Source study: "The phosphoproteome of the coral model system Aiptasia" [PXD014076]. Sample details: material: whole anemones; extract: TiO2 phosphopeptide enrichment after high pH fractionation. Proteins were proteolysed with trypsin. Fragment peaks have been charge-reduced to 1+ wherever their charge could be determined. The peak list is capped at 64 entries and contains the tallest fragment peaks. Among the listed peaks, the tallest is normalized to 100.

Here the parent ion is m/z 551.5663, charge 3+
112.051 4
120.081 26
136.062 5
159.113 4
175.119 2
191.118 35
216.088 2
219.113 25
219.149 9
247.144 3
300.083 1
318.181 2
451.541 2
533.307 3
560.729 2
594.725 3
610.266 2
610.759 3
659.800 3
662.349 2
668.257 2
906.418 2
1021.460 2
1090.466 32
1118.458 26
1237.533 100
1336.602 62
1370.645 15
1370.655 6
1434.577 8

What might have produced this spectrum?
#1 AFVFS[+79.9663]DDEEETKR - almost certain, 99%

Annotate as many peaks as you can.
  120.081 F immonium
  175.119 y1
  191.118 a2
  219.113 b2
  219.149 int(FV-CO)
  247.144 int(FV)
  318.181 b3
  533.307 y4
  594.725 y9^2+
  662.349 y5
  668.257 y10^2+
  906.418 y7
  1090.466 y9-H3PO4
  1237.533 y10-H3PO4
  1336.602 y11-H3PO4
  1434.577 y11